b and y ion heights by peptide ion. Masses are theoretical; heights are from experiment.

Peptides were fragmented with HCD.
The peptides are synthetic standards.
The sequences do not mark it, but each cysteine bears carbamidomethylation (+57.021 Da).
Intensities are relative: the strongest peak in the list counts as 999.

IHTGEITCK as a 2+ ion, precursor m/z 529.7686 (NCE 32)
147.113: 160 y1
251.150: 999 b2
307.143: 240 y2
352.198: 70 b3
408.191: 210 y3
473.227: 739 y8 2+
521.275: 200 y4
538.262: 50 b5
651.346: 30 b6
707.339: 220 y6
808.387: 819 y7
912.424: 30 b8
945.446: 20 y8

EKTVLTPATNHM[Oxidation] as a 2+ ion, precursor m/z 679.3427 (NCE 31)
166.053: 270 y1
258.145: 270 b2
303.112: 140 y2
359.193: 270 b3
417.155: 80 y3
458.261: 150 b4
518.203: 80 y4
571.345: 110 b5
589.240: 60 y5
596.820: 30 b11 2+
614.821: 80 y11 2+
672.393: 80 b6
686.293: 999 y6
787.340: 549 y7
900.424: 420 y8
999.493: 220 y9
1100.541: 270 y10

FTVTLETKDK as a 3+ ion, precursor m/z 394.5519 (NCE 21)
147.113: 30 y1
246.145: 90 y4 2+
249.123: 240 b2
262.140: 20 y2
367.208: 60 y6 2+
390.235: 10 y3
417.732: 340 y7 2+
449.239: 30 b4
467.266: 999 y8 2+
491.282: 120 y4
517.790: 709 y9 2+
620.325: 160 y5
733.409: 230 y6
834.457: 330 y7

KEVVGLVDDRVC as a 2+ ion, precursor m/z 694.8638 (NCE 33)
179.048: 110 y1
258.145: 270 b2
278.117: 40 y2
357.213: 470 b3
434.218: 310 y3
456.282: 220 b4
513.303: 50 b5
549.245: 659 y4
556.309: 70 b10 2+
605.843: 30 b11 2+
626.387: 90 b6
664.272: 230 y5
725.456: 30 b7
763.340: 320 y6
840.483: 50 b8
876.424: 170 y7
933.446: 999 y8
955.509: 20 b9
1032.514: 559 y9
1131.583: 380 y10
1260.625: 180 y11

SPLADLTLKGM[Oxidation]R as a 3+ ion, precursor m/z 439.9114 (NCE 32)
175.119: 110 y1
185.092: 460 b2
254.139: 70 y4 2+
298.176: 80 b3
310.681: 80 y5 2+
322.154: 10 y2
361.205: 200 y6 2+
369.213: 30 b4
379.176: 529 y3
417.747: 390 y7 2+
470.279: 50 b9 2+
475.260: 340 y8 2+
484.240: 60 b5
507.271: 519 y4
510.779: 999 y9 2+
567.321: 669 y10 2+
615.847: 60 y11 2+
620.355: 380 y5
721.403: 370 y6
834.487: 80 y7
949.514: 140 y8
1020.551: 80 y9